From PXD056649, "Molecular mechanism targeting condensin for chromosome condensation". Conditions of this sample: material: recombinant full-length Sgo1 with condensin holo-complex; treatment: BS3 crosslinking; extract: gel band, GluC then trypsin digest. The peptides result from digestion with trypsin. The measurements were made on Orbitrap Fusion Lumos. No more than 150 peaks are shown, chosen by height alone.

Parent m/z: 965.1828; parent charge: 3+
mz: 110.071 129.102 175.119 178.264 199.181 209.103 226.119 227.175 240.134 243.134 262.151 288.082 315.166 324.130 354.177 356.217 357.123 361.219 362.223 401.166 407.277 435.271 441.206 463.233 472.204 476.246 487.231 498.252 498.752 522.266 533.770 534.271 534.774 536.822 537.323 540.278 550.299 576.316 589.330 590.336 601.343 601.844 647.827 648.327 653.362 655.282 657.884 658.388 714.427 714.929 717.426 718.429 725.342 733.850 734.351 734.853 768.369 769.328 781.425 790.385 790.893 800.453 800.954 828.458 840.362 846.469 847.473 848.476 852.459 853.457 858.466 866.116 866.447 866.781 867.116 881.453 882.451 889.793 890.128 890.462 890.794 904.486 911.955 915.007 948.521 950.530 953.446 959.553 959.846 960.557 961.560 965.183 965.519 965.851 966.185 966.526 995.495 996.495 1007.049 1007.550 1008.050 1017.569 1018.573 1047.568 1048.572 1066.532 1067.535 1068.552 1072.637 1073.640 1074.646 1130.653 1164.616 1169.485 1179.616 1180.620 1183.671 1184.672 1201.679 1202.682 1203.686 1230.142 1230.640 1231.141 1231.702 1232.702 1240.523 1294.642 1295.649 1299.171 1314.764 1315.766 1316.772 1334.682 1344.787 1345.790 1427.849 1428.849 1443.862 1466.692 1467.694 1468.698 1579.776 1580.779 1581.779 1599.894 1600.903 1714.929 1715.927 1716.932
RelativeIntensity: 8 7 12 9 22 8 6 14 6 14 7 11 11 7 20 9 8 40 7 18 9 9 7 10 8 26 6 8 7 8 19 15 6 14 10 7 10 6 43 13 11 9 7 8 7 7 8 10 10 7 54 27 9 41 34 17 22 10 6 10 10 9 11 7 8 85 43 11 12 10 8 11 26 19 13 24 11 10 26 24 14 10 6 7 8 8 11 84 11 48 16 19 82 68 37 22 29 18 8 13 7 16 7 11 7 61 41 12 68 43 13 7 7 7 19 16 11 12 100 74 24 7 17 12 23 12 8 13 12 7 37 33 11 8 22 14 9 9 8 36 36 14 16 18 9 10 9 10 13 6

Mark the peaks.
175.119: y1; 262.151: y2; 361.219: y3; 476.246: y4; 589.330: y5; 717.426: y6; 846.469: y7; 959.553: y8; 1072.637: y9; 536.822: y9++; 1201.679: y10; 601.343: y10++; 1314.764: y11; 657.884: y11++; 1427.849: y12; 714.427: y12++; 1599.894: y14; 800.453: y14++; 1714.929: y15; 1007.049: y18++; 1230.142: y21++; 866.116: y22+++; 889.793: y23+++; 227.175: b2; 435.271: b4; 550.299: b5; 768.369: b6; 881.453: b7; 995.495: b8; 498.252: b8++; 1066.532: b9; 533.770: b9++; 1179.616: b10; 1294.642: b11; 647.827: b11++; 1466.692: b13; 733.850: b13++; 1579.776: b14; 790.385: b14++; 828.458: y7-H2O; 1183.671: y10-H2O; 725.342: b13-NH3++; 199.181: a2; 407.277: a4; 853.457: a7; 965.183: prec+++; 209.103: AH internal; 243.134: IE internal; 288.082: DGD internal; 324.130: AHD internal; 356.217: LIE internal; 401.166: LDGD internal; 110.071: imm H; 362.223: y3 M+1; 498.752: b8++ M+1; 534.271: b9++ M+1; 534.774: b9++ M+2; 537.323: y9++ M+1; 590.336: y5 M+1; 601.844: y10++ M+1; 648.327: b11++ M+1; 658.388: y11++ M+1; 714.929: y12++ M+1; 718.429: y6 M+1; 734.351: b13++ M+1; 734.853: b13++ M+2; 790.893: b14++ M+1; 800.954: y14++ M+1; 847.473: y7 M+1; 848.476: y7 M+2; 866.447: y22+++ M+1; 866.781: y22+++ M+2; 867.116: y22+++ M+3; 882.451: b7 M+1; 890.128: y23+++ M+1; 890.462: y23+++ M+2; 890.794: y23+++ M+3; 960.557: y8 M+1; 961.560: y8 M+2; 996.495: b8 M+1; 1007.550: y18++ M+1; 1008.050: y18++ M+2; 1067.535: b9 M+1; 1073.640: y9 M+1; 1074.646: y9 M+2; 1180.620: b10 M+1; 1184.672: y10-H2O M+1; 1202.682: y10 M+1; 1203.686: y10 M+2; 1230.640: y21++ M+1; 1231.141: y21++ M+2; 1295.649: b11 M+1; 1315.766: y11 M+1; 1316.772: y11 M+2; 1428.849: y12 M+1; 1467.694: b13 M+1; 1468.698: b13 M+2; 1580.779: b14 M+1; 1581.779: b14 M+2; 1600.903: y14 M+1; 1715.927: y15 M+1; 1716.932: y15 M+2

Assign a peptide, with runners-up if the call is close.
LIAHDW(+31.99)LNALDGDLIELLEKLDVSR 90%